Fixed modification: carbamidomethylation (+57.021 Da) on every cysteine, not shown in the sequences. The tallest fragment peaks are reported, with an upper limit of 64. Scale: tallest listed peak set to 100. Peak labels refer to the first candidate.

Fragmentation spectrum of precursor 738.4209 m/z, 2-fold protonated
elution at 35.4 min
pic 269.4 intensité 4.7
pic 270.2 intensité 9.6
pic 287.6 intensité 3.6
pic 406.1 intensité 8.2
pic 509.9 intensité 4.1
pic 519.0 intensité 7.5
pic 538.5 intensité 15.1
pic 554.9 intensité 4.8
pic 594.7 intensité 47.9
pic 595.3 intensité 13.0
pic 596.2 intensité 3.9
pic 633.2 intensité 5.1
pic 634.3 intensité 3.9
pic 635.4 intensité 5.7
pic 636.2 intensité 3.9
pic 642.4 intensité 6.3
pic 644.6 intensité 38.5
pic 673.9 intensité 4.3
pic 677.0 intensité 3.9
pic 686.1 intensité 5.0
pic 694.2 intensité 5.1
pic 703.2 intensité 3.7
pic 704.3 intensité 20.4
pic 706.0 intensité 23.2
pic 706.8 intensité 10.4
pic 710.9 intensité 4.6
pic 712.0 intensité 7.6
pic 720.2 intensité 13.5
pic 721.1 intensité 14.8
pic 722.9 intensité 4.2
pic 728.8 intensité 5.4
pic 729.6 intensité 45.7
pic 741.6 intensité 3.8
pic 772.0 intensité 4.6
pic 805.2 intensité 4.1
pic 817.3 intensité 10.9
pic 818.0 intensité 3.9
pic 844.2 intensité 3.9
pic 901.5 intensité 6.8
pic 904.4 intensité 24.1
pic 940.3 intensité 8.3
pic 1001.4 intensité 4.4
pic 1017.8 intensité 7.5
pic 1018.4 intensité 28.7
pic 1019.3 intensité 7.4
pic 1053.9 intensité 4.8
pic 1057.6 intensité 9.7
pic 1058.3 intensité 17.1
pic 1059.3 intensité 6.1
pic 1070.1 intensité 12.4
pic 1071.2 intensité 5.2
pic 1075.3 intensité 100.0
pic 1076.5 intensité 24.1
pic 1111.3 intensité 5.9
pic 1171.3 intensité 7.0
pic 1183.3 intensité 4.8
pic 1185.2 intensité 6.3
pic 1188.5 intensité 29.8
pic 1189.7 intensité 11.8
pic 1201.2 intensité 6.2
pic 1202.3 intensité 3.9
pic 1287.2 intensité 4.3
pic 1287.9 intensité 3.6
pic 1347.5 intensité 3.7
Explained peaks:
406.1 y3
519.0 y4
633.2 y5
704.3 y6
817.3 y7
904.4 y8
1018.4 y9
1075.3 y10
538.5 y10++
1188.5 y11
594.7 y11++
644.6 y12++
1001.4 y9-NH3
1058.3 y10-NH3
270.2 b3-H2O
940.3 b10-NH3
729.6 parent-H2O++
1019.3 y9 13C
1059.3 y10-NH3 13C
1189.7 y11 13C
First choice: STVIGNSLANIMKK (secure, 99%)
PTMs: none
Chemical formula: C63H114N18O20S
Precursor mass error: +6.4 ppm
Bond coverage: 10 of 13
From protein: Arginine--tRNA ligase (argS, A0A2T5IM40)
Location: 135-148
Order not fixed by the main ion series: S1-T2, M12-K14

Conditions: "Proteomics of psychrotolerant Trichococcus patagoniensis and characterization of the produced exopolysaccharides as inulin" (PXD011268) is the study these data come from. The sample comes from Trichococcus patagoniensis. Recorded for this sample: strain: DSM 18806T; material: cells; treatment: growth at 30 °C; extract: French press lysate, in-gel tryptic digest; fraction: gel slice b. The digest was prepared with trypsin. Note that the data were acquired on LTQ Orbitrap with CID fragmentation. The fragment scans are low resolution (about ±0.5 m/z).